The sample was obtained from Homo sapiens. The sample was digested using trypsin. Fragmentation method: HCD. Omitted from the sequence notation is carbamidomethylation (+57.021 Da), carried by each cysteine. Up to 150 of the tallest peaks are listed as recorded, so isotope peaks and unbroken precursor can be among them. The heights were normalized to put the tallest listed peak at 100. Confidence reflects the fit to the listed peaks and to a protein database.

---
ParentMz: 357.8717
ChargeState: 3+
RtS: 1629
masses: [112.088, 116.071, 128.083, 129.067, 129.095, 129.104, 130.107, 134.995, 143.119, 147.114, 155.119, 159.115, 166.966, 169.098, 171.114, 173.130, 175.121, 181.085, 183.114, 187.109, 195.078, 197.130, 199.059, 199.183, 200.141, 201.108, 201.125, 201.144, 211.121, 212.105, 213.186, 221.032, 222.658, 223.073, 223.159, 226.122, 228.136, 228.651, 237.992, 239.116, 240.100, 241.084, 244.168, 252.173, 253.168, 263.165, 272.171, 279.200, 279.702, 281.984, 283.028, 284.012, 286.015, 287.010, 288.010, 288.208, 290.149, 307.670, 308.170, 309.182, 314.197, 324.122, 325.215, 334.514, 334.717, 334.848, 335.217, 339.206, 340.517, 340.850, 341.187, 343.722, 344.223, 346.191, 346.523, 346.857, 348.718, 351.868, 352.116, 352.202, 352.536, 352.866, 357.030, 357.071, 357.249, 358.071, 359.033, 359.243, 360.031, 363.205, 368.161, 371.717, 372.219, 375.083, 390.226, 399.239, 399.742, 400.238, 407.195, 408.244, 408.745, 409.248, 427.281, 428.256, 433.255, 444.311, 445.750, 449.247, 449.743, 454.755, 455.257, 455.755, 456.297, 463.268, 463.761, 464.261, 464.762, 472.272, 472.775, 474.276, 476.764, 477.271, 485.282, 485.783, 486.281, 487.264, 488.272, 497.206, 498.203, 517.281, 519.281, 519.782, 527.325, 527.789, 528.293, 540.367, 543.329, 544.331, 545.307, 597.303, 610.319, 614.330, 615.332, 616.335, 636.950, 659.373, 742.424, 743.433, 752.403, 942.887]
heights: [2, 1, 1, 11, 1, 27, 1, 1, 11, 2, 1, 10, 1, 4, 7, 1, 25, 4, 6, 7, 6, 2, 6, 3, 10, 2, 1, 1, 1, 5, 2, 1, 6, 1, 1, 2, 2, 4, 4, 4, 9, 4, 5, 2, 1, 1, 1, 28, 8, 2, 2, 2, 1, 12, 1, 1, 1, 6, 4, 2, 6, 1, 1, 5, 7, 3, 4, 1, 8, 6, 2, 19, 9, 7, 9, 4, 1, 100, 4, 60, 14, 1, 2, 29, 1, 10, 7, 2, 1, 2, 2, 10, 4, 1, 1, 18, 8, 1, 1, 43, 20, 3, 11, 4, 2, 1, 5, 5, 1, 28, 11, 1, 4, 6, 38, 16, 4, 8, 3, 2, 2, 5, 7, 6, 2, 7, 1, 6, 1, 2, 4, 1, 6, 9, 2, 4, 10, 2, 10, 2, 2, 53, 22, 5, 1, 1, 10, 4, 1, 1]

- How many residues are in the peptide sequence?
  Residues: 8.

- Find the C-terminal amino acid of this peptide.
  R = arginine.

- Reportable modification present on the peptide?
  Nope.

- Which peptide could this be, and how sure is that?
  QQEEILRR, confident, 99%

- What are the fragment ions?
  351.87 (precursor-H2O+++); 352.20 (precursor-H2O+++ iso1); 408.24 (y6++); 463.76 (y7-NH3++); 279.20 (y4++); 175.12 (y1+); 408.75 (y6++ iso1); 343.72 (y5++); 399.24 (y6-H2O++); 464.26 (y7-NH3++ iso1); 352.54 (precursor-H2O+++ iso2); 427.28 (y3-NH3+); 240.10 (b2-NH3+); 344.22 (y5++ iso1); 279.70 (y4++ iso1); 472.27 (y7++); 399.74 (y6-H2O++ iso1); 334.72 (y5-H2O++); 497.21 (b4-H2O+); 463.27 (y7-H2O++); 314.20 (y2-NH3+); 222.66 (y3++); 449.25 (b7++); 335.22 (y5-H2O++ iso1); 540.37 (y4-NH3+); 239.12 (b2-H2O+); 464.76 (y7-NH3++ iso2); 409.25 (y6++ iso2); 472.78 (y7++ iso1); 368.16 (b3-H2O+); 112.09 (R-NH3 immonium); 223.16 (y3++ iso1); 444.31 (y3+)

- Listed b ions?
  b7.

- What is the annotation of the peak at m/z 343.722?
  The signal at m/z 343.722 corresponds to y5++, namely the last 5 residues (EILRR), charge 2+.

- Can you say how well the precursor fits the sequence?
  Against the calculated m/z of 357.8684, the error is +9.3 ppm.

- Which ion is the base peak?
  m/z 351.868: precursor-H2O+++, the whole peptide after loss of water.